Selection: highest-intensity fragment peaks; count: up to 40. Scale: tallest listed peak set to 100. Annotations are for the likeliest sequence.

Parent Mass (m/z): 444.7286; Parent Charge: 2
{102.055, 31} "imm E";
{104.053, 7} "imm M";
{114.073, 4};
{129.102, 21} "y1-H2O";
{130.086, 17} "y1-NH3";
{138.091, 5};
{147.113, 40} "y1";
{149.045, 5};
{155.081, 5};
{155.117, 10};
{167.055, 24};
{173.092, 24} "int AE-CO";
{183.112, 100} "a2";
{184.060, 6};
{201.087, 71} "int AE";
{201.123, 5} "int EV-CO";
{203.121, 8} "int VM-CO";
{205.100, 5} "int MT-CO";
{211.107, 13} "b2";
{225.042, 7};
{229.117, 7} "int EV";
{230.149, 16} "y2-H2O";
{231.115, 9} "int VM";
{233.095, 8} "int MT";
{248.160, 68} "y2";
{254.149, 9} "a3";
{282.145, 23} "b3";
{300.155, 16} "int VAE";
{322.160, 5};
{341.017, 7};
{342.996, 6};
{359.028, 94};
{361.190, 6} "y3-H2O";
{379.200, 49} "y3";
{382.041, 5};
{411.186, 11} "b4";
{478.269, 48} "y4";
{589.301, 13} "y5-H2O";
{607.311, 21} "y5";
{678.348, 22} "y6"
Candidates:
1. (pyro)-QVAEVMTK - 99%
Matched intensity: 79% | Bond coverage: 6 of 7 | Stretches of unproven order: Q1-V2

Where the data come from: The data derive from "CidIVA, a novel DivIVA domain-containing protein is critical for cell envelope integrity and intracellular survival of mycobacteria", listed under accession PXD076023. The sample: organism: Mycobacterium smegmatis; material: cell lysate immunoprecipitate; treatment: anti-FLAG pull-down; time: 12 h growth. The sample was digested using trypsin. Peptides were fragmented with HCD and the spectra were recorded on orbitrap.